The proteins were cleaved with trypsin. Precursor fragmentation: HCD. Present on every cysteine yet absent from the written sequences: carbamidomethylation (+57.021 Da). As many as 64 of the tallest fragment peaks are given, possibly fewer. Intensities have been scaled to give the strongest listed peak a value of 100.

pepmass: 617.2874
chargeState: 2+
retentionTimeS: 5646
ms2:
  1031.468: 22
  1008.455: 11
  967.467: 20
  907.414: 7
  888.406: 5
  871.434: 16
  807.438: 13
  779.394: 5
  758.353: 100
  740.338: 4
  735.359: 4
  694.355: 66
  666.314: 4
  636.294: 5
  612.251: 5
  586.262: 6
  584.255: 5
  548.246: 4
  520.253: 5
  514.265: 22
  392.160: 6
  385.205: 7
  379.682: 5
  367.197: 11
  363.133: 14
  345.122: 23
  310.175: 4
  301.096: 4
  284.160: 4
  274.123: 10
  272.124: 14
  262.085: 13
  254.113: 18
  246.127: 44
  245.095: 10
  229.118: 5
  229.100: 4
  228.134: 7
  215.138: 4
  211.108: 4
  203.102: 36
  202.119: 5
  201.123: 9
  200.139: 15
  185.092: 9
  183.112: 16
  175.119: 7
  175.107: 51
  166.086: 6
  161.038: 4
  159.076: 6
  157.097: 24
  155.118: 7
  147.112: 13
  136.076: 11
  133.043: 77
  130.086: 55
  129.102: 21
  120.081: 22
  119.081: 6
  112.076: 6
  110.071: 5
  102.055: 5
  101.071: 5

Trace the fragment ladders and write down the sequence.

For the precursor at m/z 617.2874 in charge state 2+, the neutral mass is 1232.560 Da.

y series, C-terminal residue first, counted from water plus a proton (19.018):
y1 147.112: +128.094 = K
y2 310.175: +163.063 = Y
y3 367.197: +57.022 = G
y4 514.265: +147.068 = F
y6 758.353: +244.088 = perhaps D + E, or M(+15.99) + P (order unknown)
y7 871.434: +113.081 = L/I
y8 1031.468: +160.034 = C(+57.02)
Spacing between the final y ion and MH+: 202.10 = possibly T + T

We read the b series from the N-terminus, starting from a proton (1.007):
b2 203.102: +202.095 = perhaps A + M, or T + T (order unknown)
b3 363.133: +160.031 = C(+57.02)

So far the sequence reads [202.095]CL[244.088]FGYK, with masses in place of the unread parts. I and L are not distinguished.

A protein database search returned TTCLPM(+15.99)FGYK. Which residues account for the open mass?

TT weighs 202.095, for the gap of 202.095.
PM(+15.99) weighs 244.088, for the gap of 244.088.
Its calculated mass is 1232.557 Da, and the precursor gives 1232.560.

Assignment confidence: almost certain, 99%
Ions assigned:
147.112,y1
310.175,y2
367.197,y3
514.265,y4
758.353,y6
379.682,y6++
871.434,y7
1031.468,y8
203.102,b2
363.133,b3
129.102,y1-H2O
130.086,y1-NH3
694.355,y6-CH4SO
807.438,y7-CH4SO
967.467,y8-CH4SO
185.092,b2-H2O
345.122,b3-H2O
175.107,a2
245.095,PM(+15.99) internal
246.127,CL-CO internal
262.085,TC internal
274.123,CL internal
392.160,PM(+15.99)F internal
612.251,PM(+15.99)FGY internal
120.081,imm. F
133.043,imm. C(cam)
136.076,imm. Y